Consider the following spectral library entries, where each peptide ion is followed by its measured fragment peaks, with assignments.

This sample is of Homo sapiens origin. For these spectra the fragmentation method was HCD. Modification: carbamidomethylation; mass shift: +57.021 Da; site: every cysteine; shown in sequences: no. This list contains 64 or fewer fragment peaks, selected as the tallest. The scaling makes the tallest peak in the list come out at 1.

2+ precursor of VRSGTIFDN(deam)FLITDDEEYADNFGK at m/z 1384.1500
[1403.5710, 1.00] y12;
[1517.6624, 0.53] y13 13C;
[1516.6561, 0.52] y13;
[1630.7552, 0.38] y14 13C;
[978.4658, 0.28];
[580.2806, 0.26] y5;
[1302.5002, 0.26] y11;
[651.3122, 0.25] y6;
[865.3836, 0.25];
[1629.7397, 0.24] y14;
[718.3085, 0.24];
[882.4061, 0.21];
[246.1099, 0.20] SGT internal;
[977.4772, 0.20] b17^2;
[465.2513, 0.18] y4;
[1303.5330, 0.17];
[1072.4823, 0.14] y9;
[313.1867, 0.12];
[204.1352, 0.09] y2;
[814.3803, 0.09] y7;
[864.3954, 0.09];
[1188.5011, 0.09];
[621.2900, 0.09];
[1631.7379, 0.08];
[1187.4863, 0.08] y10;
[1108.5867, 0.08];
[341.1852, 0.08];
[960.4583, 0.07];
[1776.8217, 0.07] y15;
[1257.0735, 0.07];
[351.2037, 0.07] y3;
[700.3036, 0.07];
[2784.7498, 0.06];
[848.3664, 0.06];
[377.1492, 0.06] DNF internal;
[1253.3134, 0.06];
[717.3280, 0.06];
[228.0992, 0.06] SGT-H2O internal;
[1230.7812, 0.06];
[1891.8372, 0.06] y16;
[1152.5289, 0.06];
[1091.5662, 0.05];
[1248.5380, 0.05];
[359.1928, 0.05] SGTI internal;
[603.2889, 0.05];
[690.3188, 0.05];
[701.2896, 0.05];
[1077.4675, 0.05] y18^2;
[483.2309, 0.05];
[995.4910, 0.05];
[912.3527, 0.05];
[821.3926, 0.05];
[376.1907, 0.05] IFD internal;
[837.3893, 0.05];
[761.2179, 0.05];
[818.3410, 0.04];
[203.9183, 0.03];
[146.4210, 0.02];
[127.1227, 0.02];
[130.8811, 0.02]
Est. probability: 85%
Other possibilities: VR(cit)SGTIFDNFLITDDEEYADNFGK (confidence 15%)

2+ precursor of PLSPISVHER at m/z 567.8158
[837.4576, 1.00] y7;
[924.4892, 0.93] y8;
[183.1494, 0.67] a2;
[211.1443, 0.48] b2;
[298.1767, 0.47] b3;
[627.3199, 0.32] y5;
[129.1024, 0.27];
[462.7469, 0.26] y8^2;
[419.2316, 0.24] y7^2;
[751.8686, 0.20];
[751.3680, 0.16];
[258.1080, 0.16];
[453.7458, 0.15] y8-H2O^2;
[740.4046, 0.15] y6;
[187.0713, 0.15];
[549.2601, 0.14];
[171.1493, 0.14];
[1037.5693, 0.13] y9;
[733.3829, 0.13];
[147.1129, 0.13];
[620.2997, 0.13];
[201.1234, 0.13] LS internal;
[175.1194, 0.12] y1;
[805.4294, 0.12];
[619.2963, 0.12];
[757.3928, 0.12];
[110.0717, 0.10] immonium H;
[136.0759, 0.09];
[548.2604, 0.09];
[804.4193, 0.08];
[441.2209, 0.08] y3;
[280.1644, 0.08] b3-H2O;
[496.9858, 0.08];
[130.0864, 0.07];
[732.3817, 0.07];
[800.9017, 0.07];
[478.9700, 0.07];
[159.0762, 0.06];
[120.0807, 0.06];
[400.1803, 0.06];
[284.0107, 0.06];
[185.0925, 0.04] SP internal;
[329.1458, 0.04];
[600.2551, 0.04];
[559.3135, 0.04];
[528.3248, 0.04];
[876.4567, 0.04];
[774.3785, 0.04];
[540.2880, 0.04] y4;
[747.2887, 0.04];
[856.4642, 0.03];
[887.5035, 0.03];
[906.4792, 0.03] y8-H2O;
[558.3313, 0.03];
[812.3806, 0.03];
[454.9674, 0.03];
[465.9531, 0.03];
[803.4180, 0.03];
[846.3622, 0.03];
[637.3245, 0.03];
[479.9675, 0.03];
[464.9554, 0.03];
[958.5723, 0.03];
[374.1486, 0.03]
Est. probability: 99%

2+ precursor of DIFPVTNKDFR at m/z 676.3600
[976.5266, 1.00] y8;
[488.7665, 0.73] y8^2;
[322.1887, 0.63] y2;
[1093.5684, 0.58];
[120.0816, 0.44] immonium F;
[201.1244, 0.42] a2;
[562.3010, 0.40] y9^2;
[229.1197, 0.34] b2;
[233.1659, 0.31] IF-CO internal;
[780.3998, 0.22] y6;
[655.3430, 0.13] b6-H2O;
[879.4716, 0.13] y7;
[877.4905, 0.11];
[1123.6001, 0.10] y9;
[802.4148, 0.09];
[1030.5254, 0.09] b9;
[662.4022, 0.08];
[679.3599, 0.08] y5;
[790.4571, 0.07];
[175.1198, 0.07] y1;
[376.1874, 0.07] b3;
[402.2478, 0.07];
[1038.5134, 0.06];
[169.1347, 0.06] PV-CO internal;
[173.1293, 0.06];
[136.0768, 0.03];
[976.3245, 0.03];
[390.7039, 0.03] y6^2;
[129.1035, 0.03];
[959.5024, 0.03] y8-NH3;
[261.1605, 0.03] IF internal;
[197.1287, 0.03] PV internal;
[229.0988, 0.02];
[637.3318, 0.02];
[1218.6670, 0.02] y10-H2O;
[919.4685, 0.02];
[479.7596, 0.02] y8-H2O^2;
[719.3596, 0.02];
[619.3353, 0.02];
[289.1626, 0.02];
[459.2196, 0.02] TNKD internal;
[1168.8448, 0.02];
[916.4901, 0.02];
[515.3326, 0.02];
[1006.4931, 0.02];
[331.1700, 0.02];
[553.7968, 0.02];
[1075.5646, 0.02];
[576.3011, 0.02];
[442.3904, 0.02];
[717.0071, 0.02];
[412.2232, 0.02] PVTN internal;
[259.8109, 0.02];
[245.1268, 0.01];
[273.0917, 0.01];
[216.0989, 0.01] TN internal;
[144.4986, 0.01];
[125.7750, 0.01];
[158.8231, 0.01]
Est. probability: 99%

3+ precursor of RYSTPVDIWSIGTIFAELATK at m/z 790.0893
[819.4000, 1.00] b7;
[932.4808, 0.75] b8;
[159.0917, 0.73] immonium W;
[1050.5735, 0.72] y10;
[779.4348, 0.51] y7;
[1187.5966, 0.50] b10-H2O;
[1009.5577, 0.40];
[136.0757, 0.36] immonium Y;
[130.0652, 0.33];
[1119.5592, 0.26];
[312.1544, 0.25] PVD internal;
[797.4567, 0.24];
[632.3661, 0.22] y6;
[1032.5896, 0.21] y10-H2O;
[508.2504, 0.15] b4;
[993.5520, 0.15] y9;
[1206.6639, 0.14];
[1250.6941, 0.14] y12;
[780.4238, 0.14];
[911.5079, 0.13];
[223.1080, 0.13] YS-CO internal;
[714.4070, 0.13];
[700.7191, 0.12];
[603.3027, 0.12] b10^2;
[248.1600, 0.12] y2;
[1009.0577, 0.11];
[1059.5228, 0.11];
[466.7472, 0.11] b8^2;
[173.1284, 0.11] SI-CO internal;
[1118.5782, 0.11] b9;
[432.2797, 0.11] y4;
[902.9725, 0.11];
[707.0626, 0.11];
[251.1022, 0.10] YS internal;
[1164.6769, 0.10];
[1052.5962, 0.10];
[1232.6842, 0.10] y12-H2O;
[201.1237, 0.10] SI internal;
[1058.5334, 0.10];
[704.3799, 0.09] b6;
[935.5216, 0.09];
[274.1172, 0.09] WS internal;
[129.1020, 0.09] y1-H2O;
[796.9492, 0.09];
[788.4517, 0.09];
[120.0811, 0.08] immonium F;
[233.0927, 0.08] YS-H2O internal;
[650.8340, 0.08] b11-H2O^2;
[334.1396, 0.08];
[655.9489, 0.08];
[410.2020, 0.07] b7^2;
[675.6781, 0.07];
[422.7442, 0.07];
[313.1534, 0.07];
[175.1189, 0.07];
[327.3321, 0.06];
[215.1388, 0.06] TI internal;
[291.5645, 0.06];
[313.6417, 0.06];
[364.1850, 0.06];
[369.1927, 0.06];
[182.2818, 0.06];
[159.0806, 0.06];
[147.1122, 0.05] y1
Est. probability: 99%

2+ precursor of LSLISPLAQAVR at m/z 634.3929
[841.4935, 1.00] y8;
[754.4596, 0.74] y7;
[296.1979, 0.43] b3-H2O;
[954.5789, 0.34] y9;
[767.4449, 0.24];
[201.1239, 0.17] b2;
[314.2088, 0.16] b3;
[389.2198, 0.10];
[544.3260, 0.09] y5;
[421.2506, 0.09] y8^2;
[175.1200, 0.08] y1;
[1067.6646, 0.08] y10;
[173.1297, 0.08] a2;
[801.3464, 0.07];
[377.7336, 0.06] y7^2;
[383.2313, 0.06];
[199.1817, 0.06] LI-CO internal;
[399.3003, 0.06];
[657.4088, 0.06] y6;
[823.4695, 0.05];
[401.2415, 0.05] SLIS internal;
[227.1770, 0.05] LI internal;
[183.1148, 0.04] b2-H2O;
[129.1029, 0.04];
[136.0770, 0.03];
[233.1660, 0.03];
[183.1501, 0.02] PL-CO internal;
[439.1469, 0.02];
[1154.6913, 0.02] y11;
[120.0819, 0.02];
[365.2219, 0.02];
[345.2247, 0.02] y3;
[1155.7135, 0.02];
[880.5342, 0.02];
[169.1344, 0.02];
[569.3447, 0.02] y11-NH3^2;
[197.1295, 0.02];
[270.1470, 0.02];
[669.6328, 0.02];
[514.3313, 0.02] b5;
[496.2440, 0.02];
[937.5668, 0.02];
[355.2363, 0.01];
[469.3052, 0.01];
[916.9387, 0.01];
[276.1363, 0.01];
[422.1199, 0.01];
[185.1299, 0.01] LA internal;
[261.1601, 0.01];
[133.0869, 0.01];
[466.2061, 0.01];
[400.2961, 0.01];
[467.1419, 0.01];
[459.0701, 0.01];
[340.6074, 0.01];
[268.2027, 0.01];
[298.1775, 0.01] ISP internal;
[270.1848, 0.01];
[211.1454, 0.01] PL internal;
[256.6758, 0.01]
Est. probability: 99%